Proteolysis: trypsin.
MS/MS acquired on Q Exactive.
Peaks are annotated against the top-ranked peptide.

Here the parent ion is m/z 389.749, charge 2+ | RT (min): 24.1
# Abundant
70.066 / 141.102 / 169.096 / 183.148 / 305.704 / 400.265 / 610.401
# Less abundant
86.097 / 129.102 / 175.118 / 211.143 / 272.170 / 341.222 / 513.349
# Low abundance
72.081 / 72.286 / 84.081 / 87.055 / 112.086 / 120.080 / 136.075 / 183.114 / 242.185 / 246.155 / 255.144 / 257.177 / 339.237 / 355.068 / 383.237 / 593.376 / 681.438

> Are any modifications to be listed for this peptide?
No reportable modification.

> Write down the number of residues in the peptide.
Residue count: 7.

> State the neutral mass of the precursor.
777.483 Da; that is (m/z − 1.00728) times 2.

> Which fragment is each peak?
175.118 [y1], 272.170 [y2], 400.265 [y3], 513.349 [y4], 257.177 [y4 2+], 610.401 [y5], 305.704 [y5 2+], 681.438 [y6], 341.222 [y6 2+], 169.096 [b2], 255.144 [y2-NH3], 383.237 [y3-NH3], 593.376 [y5-NH3], 141.102 [a2], 183.148 [internal PI-CO], 211.143 [internal PI], 242.185 [internal IK], 339.237 [internal PIK], 70.066 [Imm-P], 84.081 [Imm-K-NH3], 86.097 [Imm-L/I], 112.086 [Imm-R-NH3]

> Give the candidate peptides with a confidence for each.
PAPIKPR (confidence 99%)

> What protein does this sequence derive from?
Putative Nitrite oxidoreductase, cytochrome c containing membrane subunit (NITMOv2_3640, A0A0K2GHE3), residues 434 to 440.

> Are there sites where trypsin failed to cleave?
None were missed.